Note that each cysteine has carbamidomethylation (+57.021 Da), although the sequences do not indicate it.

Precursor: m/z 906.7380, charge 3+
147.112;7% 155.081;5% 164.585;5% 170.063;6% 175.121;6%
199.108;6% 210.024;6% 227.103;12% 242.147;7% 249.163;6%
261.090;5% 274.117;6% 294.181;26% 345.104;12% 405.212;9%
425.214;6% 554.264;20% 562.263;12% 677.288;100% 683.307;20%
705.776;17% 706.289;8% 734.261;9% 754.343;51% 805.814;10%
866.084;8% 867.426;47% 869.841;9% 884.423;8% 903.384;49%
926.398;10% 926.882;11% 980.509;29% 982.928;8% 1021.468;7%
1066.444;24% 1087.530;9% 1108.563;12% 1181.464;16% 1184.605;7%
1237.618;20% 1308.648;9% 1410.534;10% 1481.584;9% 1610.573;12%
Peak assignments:
mz,ion
677.288,b5+
754.343,y6+
903.384,b7+
867.426,y7+
980.509,y8+
294.181,y2+
1066.444,b8+
554.264,y4+
683.307,y5+
1237.618,y10+
705.776,b11++
1181.464,b9+
562.263,b4+
345.104,int DND
227.103,int PE
1108.563,y9+
1410.534,b11+
926.398,b15++
805.814,b13++
405.212,y3-H2O+
1481.584,b12+
734.261,int PEYDND
1308.648,y11+
869.841,b14++
982.928,b16++
242.147,int QL
1021.468,y17++
147.112,y1+
199.108,int PE-CO
425.214,y7-H2O++
261.090,int EM
Assignment: REEFDPEYDNDAEQLLAEMEFK
Est. probability: 99%
Modifications: none
Elemental formula: C118H172N28O44S
Calculated mass: 2717.1803 Da
Precursor error: +4.4 ppm
Cleavages seen: 15 of 21
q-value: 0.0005
Observed mass: 2717.192 Da
Order not fixed by the main ion series: R1-F4, P6-E7, N10-D11, M19-E20

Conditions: Sample origin: Arabidopsis thaliana. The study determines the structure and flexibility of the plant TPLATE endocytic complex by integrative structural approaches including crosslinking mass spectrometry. Protease for the digest: trypsin.